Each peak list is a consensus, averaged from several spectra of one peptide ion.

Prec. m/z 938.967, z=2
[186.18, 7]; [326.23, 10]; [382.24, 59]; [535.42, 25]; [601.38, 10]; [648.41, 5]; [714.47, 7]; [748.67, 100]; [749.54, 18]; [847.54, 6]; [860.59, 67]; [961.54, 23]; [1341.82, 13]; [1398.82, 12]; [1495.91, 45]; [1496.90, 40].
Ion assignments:
y4: 535.42
y7 +PID: 860.59
y11: 1341.82
y12 +G: 1398.82
y13 +P: 1495.91
y13++: 748.67
b3 +M[Oxidation]YA: 382.24
y13 isotope: 1496.90
Assignment: M[Oxidation]YAPGPQQQPIDFQLK
Reliability: 0.90
Molecular formula: C85H129N21O25S
Cleavages seen: 5 of 15

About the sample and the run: The biological source of the sample is Zea mays. Fragmentation: HCD. Low-resolution MS/MS; allow 0.5 m/z on fragment masses.